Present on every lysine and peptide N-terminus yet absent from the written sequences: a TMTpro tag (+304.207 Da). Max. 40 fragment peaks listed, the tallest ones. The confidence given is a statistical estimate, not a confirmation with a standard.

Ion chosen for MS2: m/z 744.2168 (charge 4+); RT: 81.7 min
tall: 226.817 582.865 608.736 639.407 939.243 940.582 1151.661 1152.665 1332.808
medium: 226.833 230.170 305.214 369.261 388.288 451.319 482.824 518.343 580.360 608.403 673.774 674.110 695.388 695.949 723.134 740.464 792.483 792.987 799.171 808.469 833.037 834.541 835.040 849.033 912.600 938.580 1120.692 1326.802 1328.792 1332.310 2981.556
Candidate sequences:
1) KLNAEIIKPVFLDEK: 99%
PTMs: only the fixed ones | Formula: C114[13C]28H237N23[15N]8O35 | Theoretical neutral mass: 2972.8421 Da | Error: -1.3 ppm | Intensity explained: 47% | Bonds covered: 12 of 14 | Order not shown by the fragments: L2-N3, P9-V10
Peak labels: 451.32 [y1], 580.36 [y2], 695.39 [y3], 808.47 [y4], 1151.66 [y7], 792.48 [y8²⁺], 849.03 [y9²⁺], 369.26 [b1²⁺], 482.82 [b3²⁺], 518.34 [b4²⁺], 582.87 [b5²⁺], 639.41 [b6²⁺], 695.95 [b7²⁺], 608.40 [b8³⁺], 673.77 [b10³⁺], 305.21 [whole tag], 608.74 [b8³⁺ isotope], 792.99 [y8²⁺ isotope], 1152.67 [y7 isotope]

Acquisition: Digest: trypsin. Recorded on Orbitrap Fusion Lumos.